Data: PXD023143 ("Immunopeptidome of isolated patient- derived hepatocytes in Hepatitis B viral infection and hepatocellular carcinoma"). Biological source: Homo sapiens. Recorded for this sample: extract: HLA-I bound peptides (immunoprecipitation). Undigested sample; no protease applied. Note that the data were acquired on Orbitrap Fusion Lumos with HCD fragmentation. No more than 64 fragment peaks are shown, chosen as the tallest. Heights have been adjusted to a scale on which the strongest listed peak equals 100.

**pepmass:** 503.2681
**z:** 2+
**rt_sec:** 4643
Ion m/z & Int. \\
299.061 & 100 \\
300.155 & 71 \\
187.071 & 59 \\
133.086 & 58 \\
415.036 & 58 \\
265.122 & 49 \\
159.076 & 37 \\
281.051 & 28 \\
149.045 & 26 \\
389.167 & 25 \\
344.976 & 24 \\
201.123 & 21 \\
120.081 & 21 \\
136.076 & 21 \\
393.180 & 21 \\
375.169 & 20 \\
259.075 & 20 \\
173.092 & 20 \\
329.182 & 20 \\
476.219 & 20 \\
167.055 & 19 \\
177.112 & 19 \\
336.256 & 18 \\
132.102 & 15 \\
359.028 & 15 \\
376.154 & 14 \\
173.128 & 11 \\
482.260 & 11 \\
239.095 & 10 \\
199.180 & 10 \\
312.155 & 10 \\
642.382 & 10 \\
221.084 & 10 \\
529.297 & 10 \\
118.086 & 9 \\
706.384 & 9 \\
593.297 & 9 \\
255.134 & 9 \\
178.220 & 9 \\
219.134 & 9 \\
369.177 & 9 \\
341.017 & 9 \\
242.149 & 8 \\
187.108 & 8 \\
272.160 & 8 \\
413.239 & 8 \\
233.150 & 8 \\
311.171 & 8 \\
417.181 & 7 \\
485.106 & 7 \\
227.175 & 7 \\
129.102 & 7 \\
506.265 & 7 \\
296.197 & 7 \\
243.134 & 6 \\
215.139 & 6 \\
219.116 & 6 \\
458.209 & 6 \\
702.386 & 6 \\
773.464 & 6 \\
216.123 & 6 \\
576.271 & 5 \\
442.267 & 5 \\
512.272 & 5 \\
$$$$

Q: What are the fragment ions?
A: 118.086 (y1) | 265.122 (y2) | 393.180 (y3) | 506.265 (y4) | 593.297 (y5) | 706.384 (y6) | 187.071 (b2) | 300.155 (b3) | 413.239 (b4) | 201.123 (y2-64) | 329.182 (y3-64) | 375.169 (y3-18) | 376.154 (y3-17) | 442.267 (y4-64) | 529.297 (y5-64) | 576.271 (y5-17) | 642.382 (y6-64) | 482.260 (b5-18) | 159.076 (a2) | 272.160 (a3) | 476.219 (internal SLQM[Oxidation])

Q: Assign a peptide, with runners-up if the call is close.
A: DALISLQM[Oxidation]V (0.99)

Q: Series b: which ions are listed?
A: b2, b3 and b4.

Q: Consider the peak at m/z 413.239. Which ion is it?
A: m/z: 413.239 | Ion: b4 | Description: the first 4 residues (DALI), charge 1+

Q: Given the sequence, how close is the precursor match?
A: Against the calculated m/z of 503.2679, the error is +0.4 ppm.

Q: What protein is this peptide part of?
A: Nck-associated protein 1 (NCKAP1, Q9Y2A7), residues 205 to 213.